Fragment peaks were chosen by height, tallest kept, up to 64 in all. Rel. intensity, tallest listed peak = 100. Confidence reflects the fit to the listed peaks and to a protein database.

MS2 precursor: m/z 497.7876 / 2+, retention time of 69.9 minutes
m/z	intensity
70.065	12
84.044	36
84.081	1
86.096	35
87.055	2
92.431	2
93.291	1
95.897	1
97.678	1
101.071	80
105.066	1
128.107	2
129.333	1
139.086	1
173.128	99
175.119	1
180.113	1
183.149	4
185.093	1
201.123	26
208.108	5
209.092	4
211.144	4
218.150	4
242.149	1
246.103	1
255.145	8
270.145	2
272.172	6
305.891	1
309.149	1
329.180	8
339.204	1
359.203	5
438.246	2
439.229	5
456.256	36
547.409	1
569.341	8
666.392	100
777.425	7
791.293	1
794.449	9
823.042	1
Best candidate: SIQPLPSPR
Match confidence: 99%
Formula: C44H75N13O13
Calculated monoisotopic mass: 993.5607 Da
Intensity explained: 93%
Cleavages seen: 7 of 8
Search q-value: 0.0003
Observed mass: 993.561 Da
Order taken from the database: S1-I2
What each peak is: y(1) = 175.119, y(2) = 272.172, y(3) = 359.203, y(4) = 456.256, y(5) = 569.341, y(6) = 666.392, y(7) = 794.449, b(2) = 201.123, b(3) = 329.180, y(2)-NH3 = 255.145, y(4)-H2O = 438.246, y(4)-NH3 = 439.229, y(7)-NH3 = 777.425, a(2) = 173.128, int(PL-CO) = 183.149, int(PS) = 185.093, int(PL) = 211.144, int(IQ) = 242.149, int(IQP) = 339.204, Imm-P = 70.065, Imm-Q-NH3 = 84.044, Imm-L/I = 86.096, Imm-Q = 101.071

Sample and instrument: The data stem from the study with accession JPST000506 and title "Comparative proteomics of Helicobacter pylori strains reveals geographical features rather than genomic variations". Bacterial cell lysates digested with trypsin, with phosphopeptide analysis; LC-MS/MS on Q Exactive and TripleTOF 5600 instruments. Sample conditions: organism: Helicobacter pylori. Cleavage enzyme: trypsin.